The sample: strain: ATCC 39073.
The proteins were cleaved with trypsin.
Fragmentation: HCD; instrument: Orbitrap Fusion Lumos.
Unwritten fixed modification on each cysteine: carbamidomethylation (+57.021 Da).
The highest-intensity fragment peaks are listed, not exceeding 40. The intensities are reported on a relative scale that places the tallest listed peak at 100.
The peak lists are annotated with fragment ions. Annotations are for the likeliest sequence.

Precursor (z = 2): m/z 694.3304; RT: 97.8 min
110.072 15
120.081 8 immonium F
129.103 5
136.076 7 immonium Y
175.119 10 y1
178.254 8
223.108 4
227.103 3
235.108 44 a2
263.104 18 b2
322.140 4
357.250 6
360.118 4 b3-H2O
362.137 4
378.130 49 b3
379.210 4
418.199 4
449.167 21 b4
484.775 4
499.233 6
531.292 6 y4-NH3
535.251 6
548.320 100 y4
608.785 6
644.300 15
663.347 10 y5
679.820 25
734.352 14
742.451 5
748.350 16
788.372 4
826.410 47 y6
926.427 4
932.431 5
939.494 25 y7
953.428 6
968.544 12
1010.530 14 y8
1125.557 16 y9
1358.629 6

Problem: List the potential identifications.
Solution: DFDAIYDPLYR
How sure: 99%
Another precursor seems to contribute: DFRPDAVMHFAAHIVVPESVAQPLK [z=4] - 357.25 -> y3; 742.45 -> y7; 932.43 -> b8; 968.54 -> y9; 1358.63 -> b12